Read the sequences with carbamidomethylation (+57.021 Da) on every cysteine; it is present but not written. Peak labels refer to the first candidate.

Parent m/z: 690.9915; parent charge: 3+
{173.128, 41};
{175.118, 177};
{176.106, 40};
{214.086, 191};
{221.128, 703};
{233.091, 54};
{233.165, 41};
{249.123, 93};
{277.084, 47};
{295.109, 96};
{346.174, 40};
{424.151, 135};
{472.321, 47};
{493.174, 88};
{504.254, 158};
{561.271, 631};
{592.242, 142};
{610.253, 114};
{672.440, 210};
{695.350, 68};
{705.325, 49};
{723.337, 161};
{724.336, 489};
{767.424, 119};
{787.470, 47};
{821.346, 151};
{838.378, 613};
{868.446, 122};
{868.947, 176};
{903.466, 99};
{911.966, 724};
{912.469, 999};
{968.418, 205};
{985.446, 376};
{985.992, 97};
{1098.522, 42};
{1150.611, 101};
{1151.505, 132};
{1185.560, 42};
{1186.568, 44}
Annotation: 175.118 y1, 504.254 y4, 561.271 y5, 724.336 y6, 838.378 y7, 985.446 y8, 1098.522 y9, 1185.560 y10, 295.109 b2, 424.151 b3, 610.253 b5, 723.337 b6, 821.346 y7-NH3, 968.418 y8-NH3, 493.174 b4-H2O, 592.242 b5-H2O, 705.325 b6-H2O, 277.084 internal-M[+15.9949]E, 1186.568 y10 isotope
Match: FM[+15.9949]ESVIYSLFNYGSNQR - 99%
Calculated mass: 2069.9517 Da
Error: +0.5 ppm
Matched intensity: 48%
Bonds covered: 12 of 16
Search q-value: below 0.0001
Protein: Ras GTPase-activating-like protein IQGAP1,Ras GTPase-activating-like protein IQGAP3,Ras GTPase-activating-like protein IQGAP2 (MEDL_30399, A0A8S3S8P5)
Position in protein: 784-800
Organism: Mytilus edulis
Precursor neutral mass: 2069.953 Da

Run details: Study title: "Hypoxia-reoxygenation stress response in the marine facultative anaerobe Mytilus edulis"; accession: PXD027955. The specimen is from Mytilus edulis. Experimental condition: material: digestive gland mitochondria; extract: phosphoprotein enrichment; treatment: normoxic control. The proteins had been digested by trypsin. Acquisition was done on Q Exactive.